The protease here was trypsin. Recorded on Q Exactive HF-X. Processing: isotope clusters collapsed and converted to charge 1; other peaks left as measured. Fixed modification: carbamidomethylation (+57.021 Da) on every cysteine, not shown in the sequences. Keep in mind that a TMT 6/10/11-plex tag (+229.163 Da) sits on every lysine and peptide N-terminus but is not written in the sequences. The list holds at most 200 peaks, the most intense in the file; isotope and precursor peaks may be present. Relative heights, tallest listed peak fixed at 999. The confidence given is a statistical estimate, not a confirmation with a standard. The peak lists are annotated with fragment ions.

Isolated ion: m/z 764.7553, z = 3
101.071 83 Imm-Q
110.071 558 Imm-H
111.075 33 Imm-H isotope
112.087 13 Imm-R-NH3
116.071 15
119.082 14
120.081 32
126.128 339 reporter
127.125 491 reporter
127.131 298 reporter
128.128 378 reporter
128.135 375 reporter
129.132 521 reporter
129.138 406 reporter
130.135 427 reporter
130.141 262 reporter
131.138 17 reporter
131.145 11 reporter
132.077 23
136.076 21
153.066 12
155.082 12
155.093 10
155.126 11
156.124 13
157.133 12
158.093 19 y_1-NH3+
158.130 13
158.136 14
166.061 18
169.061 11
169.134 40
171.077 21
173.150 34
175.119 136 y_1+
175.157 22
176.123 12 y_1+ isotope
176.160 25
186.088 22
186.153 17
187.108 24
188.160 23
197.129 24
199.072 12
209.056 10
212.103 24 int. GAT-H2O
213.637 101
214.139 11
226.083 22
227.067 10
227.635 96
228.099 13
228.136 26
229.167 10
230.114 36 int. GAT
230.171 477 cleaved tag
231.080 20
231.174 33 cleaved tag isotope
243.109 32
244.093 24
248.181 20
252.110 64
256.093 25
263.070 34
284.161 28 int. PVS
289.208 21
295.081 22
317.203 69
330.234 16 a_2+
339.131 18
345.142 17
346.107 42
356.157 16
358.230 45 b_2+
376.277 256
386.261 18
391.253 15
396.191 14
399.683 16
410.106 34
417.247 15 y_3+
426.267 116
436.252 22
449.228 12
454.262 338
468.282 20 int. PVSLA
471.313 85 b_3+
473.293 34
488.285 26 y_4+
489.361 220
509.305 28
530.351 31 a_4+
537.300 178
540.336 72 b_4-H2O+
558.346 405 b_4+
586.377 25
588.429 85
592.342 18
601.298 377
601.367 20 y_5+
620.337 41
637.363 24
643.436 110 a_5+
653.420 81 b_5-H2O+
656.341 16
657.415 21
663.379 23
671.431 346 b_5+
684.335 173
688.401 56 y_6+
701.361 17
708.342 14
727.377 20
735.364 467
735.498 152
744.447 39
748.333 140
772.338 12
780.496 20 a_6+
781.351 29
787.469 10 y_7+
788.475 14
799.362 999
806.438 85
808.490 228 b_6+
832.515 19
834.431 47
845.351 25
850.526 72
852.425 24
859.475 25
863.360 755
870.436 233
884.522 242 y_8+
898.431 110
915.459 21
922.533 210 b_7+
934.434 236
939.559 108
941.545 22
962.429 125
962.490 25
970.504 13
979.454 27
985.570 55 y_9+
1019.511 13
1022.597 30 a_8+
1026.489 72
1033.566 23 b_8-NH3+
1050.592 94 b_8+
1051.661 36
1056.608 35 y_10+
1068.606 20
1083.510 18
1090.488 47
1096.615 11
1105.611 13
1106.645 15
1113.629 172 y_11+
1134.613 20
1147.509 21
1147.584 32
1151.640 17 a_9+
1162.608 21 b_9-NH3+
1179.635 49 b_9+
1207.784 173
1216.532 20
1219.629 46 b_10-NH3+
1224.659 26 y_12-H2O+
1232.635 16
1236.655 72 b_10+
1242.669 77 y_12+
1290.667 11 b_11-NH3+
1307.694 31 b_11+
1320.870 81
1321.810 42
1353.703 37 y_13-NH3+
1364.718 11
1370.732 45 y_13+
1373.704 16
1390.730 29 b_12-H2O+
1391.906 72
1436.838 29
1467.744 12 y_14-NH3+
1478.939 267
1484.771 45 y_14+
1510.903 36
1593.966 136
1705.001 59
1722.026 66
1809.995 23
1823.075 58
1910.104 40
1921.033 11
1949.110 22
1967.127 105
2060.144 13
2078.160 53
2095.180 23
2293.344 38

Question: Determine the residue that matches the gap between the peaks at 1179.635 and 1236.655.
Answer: The gap equals 57.020 and corresponds to glycine (G), which has a residue mass of 57.021.

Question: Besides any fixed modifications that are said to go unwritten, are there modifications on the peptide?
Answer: No modifications to list.

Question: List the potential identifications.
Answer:
1. GALSIHNQEGATPVSLALER, 99%